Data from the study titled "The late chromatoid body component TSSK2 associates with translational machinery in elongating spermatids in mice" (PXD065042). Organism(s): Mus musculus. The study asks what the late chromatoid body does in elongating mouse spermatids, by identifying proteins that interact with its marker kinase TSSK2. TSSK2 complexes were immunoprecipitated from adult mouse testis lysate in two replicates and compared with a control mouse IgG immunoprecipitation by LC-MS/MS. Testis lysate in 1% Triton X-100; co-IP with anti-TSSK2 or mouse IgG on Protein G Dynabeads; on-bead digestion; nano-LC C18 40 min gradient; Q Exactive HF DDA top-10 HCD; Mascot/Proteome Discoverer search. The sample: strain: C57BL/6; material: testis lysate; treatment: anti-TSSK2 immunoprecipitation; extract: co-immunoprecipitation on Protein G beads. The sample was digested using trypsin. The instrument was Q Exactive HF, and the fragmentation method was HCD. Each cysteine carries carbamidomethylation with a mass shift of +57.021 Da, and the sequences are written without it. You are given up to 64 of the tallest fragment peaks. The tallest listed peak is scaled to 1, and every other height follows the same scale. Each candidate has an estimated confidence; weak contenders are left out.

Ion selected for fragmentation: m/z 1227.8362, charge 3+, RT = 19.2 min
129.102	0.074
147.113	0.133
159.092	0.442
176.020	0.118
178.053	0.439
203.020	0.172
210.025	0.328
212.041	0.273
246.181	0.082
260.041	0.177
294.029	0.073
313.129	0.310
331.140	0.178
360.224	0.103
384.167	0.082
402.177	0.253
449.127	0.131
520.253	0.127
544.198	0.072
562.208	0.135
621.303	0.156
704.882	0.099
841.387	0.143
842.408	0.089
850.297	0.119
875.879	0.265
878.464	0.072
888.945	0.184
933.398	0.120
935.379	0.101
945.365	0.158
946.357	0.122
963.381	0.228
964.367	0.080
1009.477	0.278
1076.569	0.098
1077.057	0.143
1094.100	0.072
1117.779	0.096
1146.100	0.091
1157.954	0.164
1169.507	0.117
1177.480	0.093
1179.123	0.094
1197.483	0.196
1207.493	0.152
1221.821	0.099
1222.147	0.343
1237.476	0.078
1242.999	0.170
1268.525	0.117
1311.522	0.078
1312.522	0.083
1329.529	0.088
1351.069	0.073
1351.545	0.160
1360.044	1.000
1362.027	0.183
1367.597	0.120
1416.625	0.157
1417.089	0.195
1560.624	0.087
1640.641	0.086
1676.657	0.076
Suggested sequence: GSWACCQLPHAVCCEDRQHCCPAGYTCNVK (confidence 0.99)
Monoisotopic mass: 3680.4717 Da; Explained intensity: 67%; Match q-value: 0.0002; Protein match: Progranulin (Grn, P28798); Neutral mass: 3680.487 Da
Ions assigned: 147.113 (y1), 246.181 (y2), 360.224 (y3), 520.253 (y4), 621.303 (y5), 841.387 (y7), 1009.477 (y9), 1169.507 (y10), 1329.529 (y11), 875.879 (y14++), 933.398 (y15++), 1157.954 (y18++), 1207.493 (y19++), 1242.999 (y20++), 1311.522 (y21++), 1360.044 (y22++), 1560.624 (y25++), 1640.641 (y26++), 1117.779 (y27+++), 331.140 (b3), 402.177 (b4), 562.208 (b5), 850.297 (b7), 963.381 (b8), 1197.483 (b10), 1268.525 (b11), 1367.597 (b12), 129.102 (y1-H2O), 1312.522 (y11-NH3), 1351.545 (y22-NH3++), 313.129 (b3-H2O), 384.167 (b4-H2O), 544.198 (b5-H2O), 945.365 (b8-H2O), 946.357 (b8-NH3), 935.379 (a8), 1221.821 (prec-H2O+++), 1222.147 (prec-NH3+++), 449.127 (int(CCQ)), 159.092 (immonium W)